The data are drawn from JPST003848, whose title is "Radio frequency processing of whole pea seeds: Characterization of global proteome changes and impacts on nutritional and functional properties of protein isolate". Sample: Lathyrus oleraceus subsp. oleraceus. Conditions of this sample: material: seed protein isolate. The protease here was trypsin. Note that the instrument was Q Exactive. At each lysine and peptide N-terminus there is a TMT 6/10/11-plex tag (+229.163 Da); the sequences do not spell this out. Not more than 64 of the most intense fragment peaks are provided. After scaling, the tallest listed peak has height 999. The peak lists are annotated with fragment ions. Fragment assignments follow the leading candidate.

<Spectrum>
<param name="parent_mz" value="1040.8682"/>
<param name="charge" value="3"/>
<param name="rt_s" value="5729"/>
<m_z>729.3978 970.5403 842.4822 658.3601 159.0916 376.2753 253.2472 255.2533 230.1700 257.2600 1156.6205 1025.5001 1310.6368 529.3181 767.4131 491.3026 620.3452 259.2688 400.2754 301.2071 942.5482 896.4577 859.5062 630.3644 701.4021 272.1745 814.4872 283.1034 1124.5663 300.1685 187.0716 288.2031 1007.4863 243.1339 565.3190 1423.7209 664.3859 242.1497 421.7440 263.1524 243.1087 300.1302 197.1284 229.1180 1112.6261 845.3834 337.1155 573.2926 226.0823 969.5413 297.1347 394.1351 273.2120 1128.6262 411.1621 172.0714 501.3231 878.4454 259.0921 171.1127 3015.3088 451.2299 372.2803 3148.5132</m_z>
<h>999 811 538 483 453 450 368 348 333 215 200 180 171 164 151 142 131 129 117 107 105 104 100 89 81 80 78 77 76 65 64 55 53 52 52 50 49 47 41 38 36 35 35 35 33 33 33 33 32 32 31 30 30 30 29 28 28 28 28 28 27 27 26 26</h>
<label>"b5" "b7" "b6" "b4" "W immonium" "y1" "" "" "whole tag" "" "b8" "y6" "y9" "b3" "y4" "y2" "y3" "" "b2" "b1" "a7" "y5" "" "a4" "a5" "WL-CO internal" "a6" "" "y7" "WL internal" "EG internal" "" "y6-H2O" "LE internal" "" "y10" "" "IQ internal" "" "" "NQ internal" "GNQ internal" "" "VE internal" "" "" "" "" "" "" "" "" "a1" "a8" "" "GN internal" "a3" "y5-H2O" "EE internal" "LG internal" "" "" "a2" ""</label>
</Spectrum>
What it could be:
- AVEEAIQWLEGNQLGEVEEFEDK: 99%
PTMs: only the fixed ones; Theoretical neutral mass: 3119.5705 Da; Mass error: +3.9 ppm; Share of listed intensity explained: 78%; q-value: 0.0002; Neutral mass: 3119.583 Da